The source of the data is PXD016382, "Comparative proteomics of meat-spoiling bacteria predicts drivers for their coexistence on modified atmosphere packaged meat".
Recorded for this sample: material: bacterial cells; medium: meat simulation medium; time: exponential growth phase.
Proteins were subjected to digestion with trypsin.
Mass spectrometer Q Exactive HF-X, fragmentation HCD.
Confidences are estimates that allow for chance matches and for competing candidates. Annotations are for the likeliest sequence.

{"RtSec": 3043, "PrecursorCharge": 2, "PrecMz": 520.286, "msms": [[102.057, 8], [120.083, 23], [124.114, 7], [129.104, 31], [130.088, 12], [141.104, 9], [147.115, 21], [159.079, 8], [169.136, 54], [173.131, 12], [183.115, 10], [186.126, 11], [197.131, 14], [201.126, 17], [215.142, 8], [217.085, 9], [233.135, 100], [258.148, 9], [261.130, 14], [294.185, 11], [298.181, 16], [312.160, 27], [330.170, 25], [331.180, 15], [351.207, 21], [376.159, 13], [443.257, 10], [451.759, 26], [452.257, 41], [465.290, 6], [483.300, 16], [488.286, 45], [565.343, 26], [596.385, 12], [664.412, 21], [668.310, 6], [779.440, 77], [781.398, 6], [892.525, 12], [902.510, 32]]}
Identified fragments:
y1 +K 147.12
y2 +F 294.19
y3 +G 351.21
y4 +T 452.26
y5 +L 565.34
y6 +V 664.41
y7 +D 779.44
y8 +I 892.53
b2 +M[+15.9949]I 261.13
b3 +D 376.16
y1-H2O 129.10
y1-NH3 130.09
b2-CH4SO 197.13
b3-CH4SO 312.16
a2 233.14
prec-CH4SO^2+ 488.29
TG internal 159.08
LT internal 215.14
immonium F 120.08
Likeliest peptide: M[+15.9949]IDVLTGFK - high
Molecular formula: C47H78N10O14S; Theoretical neutral mass: 1038.5420 Da; Explained intensity: 62%; Cleavages seen: 8 of 8; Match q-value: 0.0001; Measured neutral mass: 1038.557 Da